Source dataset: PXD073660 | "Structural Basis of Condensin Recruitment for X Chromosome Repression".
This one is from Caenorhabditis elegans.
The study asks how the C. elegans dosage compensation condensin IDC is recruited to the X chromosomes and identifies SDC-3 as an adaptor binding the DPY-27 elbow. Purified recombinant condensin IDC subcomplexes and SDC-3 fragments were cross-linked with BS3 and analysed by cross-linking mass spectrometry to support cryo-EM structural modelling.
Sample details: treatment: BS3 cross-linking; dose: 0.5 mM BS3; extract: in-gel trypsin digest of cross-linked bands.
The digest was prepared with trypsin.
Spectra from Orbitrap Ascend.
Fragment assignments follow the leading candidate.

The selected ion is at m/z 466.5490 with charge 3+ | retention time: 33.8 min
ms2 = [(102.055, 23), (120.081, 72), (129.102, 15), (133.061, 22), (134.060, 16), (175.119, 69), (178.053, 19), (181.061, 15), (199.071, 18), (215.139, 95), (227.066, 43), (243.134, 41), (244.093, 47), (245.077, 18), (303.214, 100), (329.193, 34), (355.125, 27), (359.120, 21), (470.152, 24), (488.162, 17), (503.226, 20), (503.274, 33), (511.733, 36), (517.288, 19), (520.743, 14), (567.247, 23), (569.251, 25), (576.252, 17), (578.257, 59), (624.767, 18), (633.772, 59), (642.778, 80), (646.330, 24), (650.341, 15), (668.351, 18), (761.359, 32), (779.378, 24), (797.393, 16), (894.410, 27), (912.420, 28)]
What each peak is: 102.055 (immonium E); 120.081 (immonium F); 175.119 (y1); 215.139 (a2); 227.066 (internal ED-H2O); 243.134 (b2); 244.093 (internal DQ); 245.077 (internal ED); 303.214 (y2); 359.120 (internal DQD); 488.162 (internal EDQD); 503.274 (y3-H2O); 511.733 (y7-H2O 2+); 520.743 (y7 2+); 569.251 (y8-H2O 2+); 578.257 (y8 2+); 633.772 (y9-H2O 2+); 642.778 (y9 2+); 650.341 (y4-H2O); 668.351 (y4); 779.378 (y5-H2O); 797.393 (y5); 894.410 (y6-H2O); 912.420 (y6)
Hits: {"IEDQDEFW(diox)KR": 0.90}
Error: -0.5 ppm
Matched intensity: 74%
Bonds covered: 8 of 9
Source protein: Condensin complex subunit dpy-26 (dpy-26, G5EGE9)
Position in protein: 1198-1207